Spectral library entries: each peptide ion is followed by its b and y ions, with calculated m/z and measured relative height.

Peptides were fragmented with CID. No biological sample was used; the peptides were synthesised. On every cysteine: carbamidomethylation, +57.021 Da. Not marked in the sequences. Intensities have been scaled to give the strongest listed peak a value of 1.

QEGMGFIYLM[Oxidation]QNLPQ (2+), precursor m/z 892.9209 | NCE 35
- 357.213 | 0.05 y3;
- 446.170 | 0.04 b4;
- 471.256 | 0.02 y4;
- 503.192 | 0.06 b5;
- 599.315 | 0.13 y5;
- 650.260 | 0.06 b6;
- 746.350 | 0.31 y6;
- 763.344 | 0.41 b7;
- 859.434 | 0.21 y7;
- 926.408 | 0.14 b8;
- 1022.498 | 0.47 y8;
- 1039.492 | 0.21 b9;
- 1135.582 | 0.12 y9;
- 1186.527 | 0.12 b10;
- 1282.650 | 0.03 y10;
- 1314.586 | 0.05 b11;
- 1339.672 | 0.05 y11;
- 1428.629 | 0.07 b12;
- 1541.713 | 1.00 b13;
- 1638.766 | 0.03 b14

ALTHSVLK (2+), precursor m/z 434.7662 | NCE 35
- 147.113 | 0.13 y1;
- 185.128 | 0.21 b2;
- 260.197 | 0.15 y2;
- 286.176 | 0.09 b3;
- 292.182 | 0.08 y5^2;
- 305.171 | 0.03 b6^2;
- 342.706 | 0.81 y6^2;
- 359.265 | 0.07 y3;
- 361.713 | 0.02 b7^2;
- 399.248 | 0.32 y7^2;
- 423.235 | 0.13 b4;
- 446.297 | 0.21 y4;
- 510.267 | 0.09 b5;
- 583.356 | 0.30 y5;
- 609.336 | 0.17 b6;
- 684.404 | 1.00 y6;
- 722.420 | 0.37 b7;
- 797.488 | 0.02 y7

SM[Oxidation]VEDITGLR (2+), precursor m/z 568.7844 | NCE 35
- 175.119 | 0.04 y1;
- 235.075 | 0.27 b2;
- 288.203 | 0.03 y2;
- 334.143 | 0.19 b3;
- 345.224 | 0.19 y3;
- 446.272 | 0.37 y4;
- 451.751 | 0.02 y8^2;
- 463.186 | 0.12 b4;
- 525.268 | 0.06 y9^2;
- 559.356 | 0.57 y5;
- 578.213 | 0.05 b5;
- 674.383 | 0.31 y6;
- 691.297 | 0.15 b6;
- 792.344 | 0.12 b7;
- 803.426 | 0.61 y7;
- 849.366 | 0.02 b8;
- 902.494 | 1.00 y8;
- 962.450 | 0.07 b9

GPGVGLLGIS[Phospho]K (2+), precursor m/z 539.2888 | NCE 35
- 212.103 | 0.02 b3;
- 311.171 | 0.08 b4;
- 314.111 | 0.02 y2;
- 368.193 | 0.02 b5;
- 433.741 | 0.01 y8^2;
- 462.252 | 0.02 y9^2;
- 481.277 | 0.07 b6;
- 484.217 | 0.05 y4;
- 510.778 | 1.00 y10^2;
- 594.361 | 0.03 b7;
- 597.301 | 0.03 y5;
- 651.382 | 0.02 b8;
- 764.466 | 0.02 b9;
- 767.406 | 0.11 y7;
- 923.496 | 0.01 y9

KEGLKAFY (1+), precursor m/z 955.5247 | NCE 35
- 329.150 | 0.03 y2;
- 400.187 | 0.02 y3;
- 428.250 | 0.10 b4;
- 528.282 | 0.17 y4;
- 556.345 | 0.40 b5;
- 627.382 | 0.31 b6;
- 641.366 | 0.04 y5;
- 698.387 | 0.23 y6;
- 774.451 | 1.00 b7;
- 827.430 | 0.16 y7

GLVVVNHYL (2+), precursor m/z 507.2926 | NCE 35
- 171.113 | 0.14 b2;
- 270.181 | 0.60 b3;
- 295.165 | 0.10 y2;
- 360.214 | 0.01 b7^2;
- 369.250 | 0.51 b4;
- 372.706 | 0.01 y6^2;
- 422.240 | 0.56 y7^2;
- 432.224 | 0.11 y3;
- 441.745 | 0.27 b8^2;
- 468.318 | 0.39 b5;
- 546.267 | 0.50 y4;
- 582.361 | 0.04 b6;
- 645.336 | 0.98 y5;
- 719.420 | 0.18 b7;
- 744.404 | 1.00 y6;
- 843.472 | 0.28 y7;
- 882.483 | 0.26 b8

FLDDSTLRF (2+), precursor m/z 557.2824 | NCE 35
- 166.086 | 0.02 y1;
- 261.160 | 0.32 b2;
- 322.187 | 0.07 y2;
- 369.693 | 0.27 y6^2;
- 376.187 | 0.11 b3;
- 427.206 | 0.02 y7^2;
- 435.271 | 0.08 y3;
- 474.743 | 0.38 b8^2;
- 483.748 | 0.04 y8^2;
- 491.214 | 0.10 b4;
- 536.319 | 0.10 y4;
- 578.246 | 0.04 b5;
- 623.351 | 0.11 y5;
- 679.293 | 0.02 b6;
- 738.378 | 0.15 y6;
- 792.377 | 0.02 b7;
- 853.405 | 1.00 y7;
- 948.479 | 0.11 b8;
- 966.489 | 0.04 y8

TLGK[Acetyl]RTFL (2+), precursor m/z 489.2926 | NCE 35
- 215.139 | 0.20 b2;
- 272.160 | 0.01 b3;
- 279.170 | 0.06 y2;
- 382.227 | 0.14 y6^2;
- 423.745 | 0.33 b7^2;
- 438.769 | 0.06 y7^2;
- 442.266 | 0.04 b4;
- 536.319 | 0.08 y4;
- 598.367 | 0.04 b5;
- 699.415 | 0.08 b6;
- 706.425 | 0.04 y5;
- 763.446 | 1.00 y6;
- 846.483 | 0.06 b7

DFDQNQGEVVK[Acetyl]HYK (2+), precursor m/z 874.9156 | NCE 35
- 263.103 | 0.03 b2;
- 310.176 | 0.12 y2;
- 378.130 | 0.09 b3;
- 447.235 | 0.34 y3;
- 472.764 | 0.02 y7^2;
- 501.274 | 0.01 y8^2;
- 506.188 | 0.07 b4;
- 565.304 | 0.02 y9^2;
- 617.341 | 0.73 y4;
- 620.231 | 0.11 b5;
- 622.325 | 0.10 y10^2;
- 686.354 | 0.74 y11^2;
- 716.409 | 0.58 y5;
- 720.331 | 0.02 b12^2;
- 743.868 | 0.55 y12^2;
- 748.290 | 0.16 b6;
- 801.863 | 0.05 b13^2;
- 805.311 | 0.06 b7;
- 815.477 | 0.43 y6;
- 817.402 | 0.82 y13^2;
- 934.354 | 0.05 b8;
- 944.520 | 0.14 y7;
- 1001.541 | 1.00 y8;
- 1033.422 | 0.12 b9;
- 1129.600 | 0.26 y9;
- 1132.491 | 0.15 b10;
- 1243.643 | 0.40 y10;
- 1302.596 | 0.16 b11;
- 1371.702 | 0.01 y11;
- 1439.655 | 0.26 b12;
- 1486.729 | 0.03 y12;
- 1602.718 | 0.10 b13

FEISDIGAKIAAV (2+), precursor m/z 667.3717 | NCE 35
- 189.123 | 0.02 y2;
- 260.160 | 0.05 y3;
- 277.118 | 0.25 b2;
- 315.203 | 0.05 y7^2;
- 373.245 | 0.08 y4;
- 390.202 | 0.12 b3;
- 429.258 | 0.12 y9^2;
- 477.234 | 0.05 b4;
- 481.253 | 0.05 b9^2;
- 501.340 | 0.32 y5;
- 529.316 | 0.18 y11^2;
- 537.795 | 0.10 b10^2;
- 572.377 | 0.35 y6;
- 573.314 | 0.43 b11^2;
- 592.261 | 0.43 b5;
- 593.838 | 0.58 y12^2;
- 608.832 | 0.98 b12^2;
- 629.398 | 1.00 y7;
- 705.345 | 0.43 b6;
- 742.482 | 0.30 y8;
- 762.367 | 0.15 b7;
- 833.404 | 0.35 b8;
- 857.509 | 0.22 y9;
- 944.541 | 0.40 y10;
- 961.499 | 0.20 b9;
- 1057.625 | 0.30 y11;
- 1074.583 | 0.30 b10;
- 1145.620 | 0.52 b11;
- 1216.657 | 0.15 b12

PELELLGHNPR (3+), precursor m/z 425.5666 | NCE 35
- 175.119 | 0.11 y1;
- 227.103 | 0.25 b2;
- 262.140 | 0.22 y4^2;
- 272.172 | 0.20 y2;
- 290.651 | 0.20 y5^2;
- 340.187 | 0.10 b3;
- 347.193 | 0.11 y6^2;
- 386.215 | 0.32 y3;
- 403.735 | 0.23 y7^2;
- 445.243 | 0.10 b8^2;
- 468.257 | 0.18 y8^2;
- 469.229 | 0.13 b4;
- 502.264 | 0.13 b9^2;
- 523.274 | 0.17 y4;
- 524.799 | 1.00 y9^2;
- 550.790 | 0.01 b10^2;
- 580.295 | 0.81 y5;
- 582.313 | 0.24 b5;
- 589.320 | 0.43 y10^2;
- 693.379 | 0.11 y6;
- 695.397 | 0.03 b6;
- 752.419 | 0.04 b7;
- 806.463 | 0.04 y7

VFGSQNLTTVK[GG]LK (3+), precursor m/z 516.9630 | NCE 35
- 247.144 | 0.12 b2;
- 260.197 | 0.02 y2;
- 351.729 | 0.02 y5^2;
- 402.253 | 0.04 y6^2;
- 458.795 | 0.01 y7^2;
- 502.335 | 0.08 y3;
- 579.846 | 0.01 y9^2;
- 601.403 | 0.07 y4;
- 623.362 | 0.02 y10^2;
- 633.299 | 0.11 b6;
- 651.872 | 1.00 y11^2;
- 702.451 | 0.11 y5;
- 725.407 | 0.10 y12^2;
- 746.383 | 0.03 b7;
- 803.499 | 0.10 y6

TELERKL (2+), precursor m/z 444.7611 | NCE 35
- 231.098 | 0.55 b2;
- 260.197 | 0.02 y2;
- 329.716 | 0.50 y5^2;
- 344.182 | 0.10 b3;
- 379.214 | 0.15 b6^2;
- 394.237 | 0.10 y6^2;
- 416.298 | 0.32 y3;
- 473.224 | 0.08 b4;
- 545.341 | 0.31 y4;
- 629.325 | 0.04 b5;
- 658.425 | 1.00 y5;
- 757.420 | 0.05 b6;
- 787.467 | 0.02 y6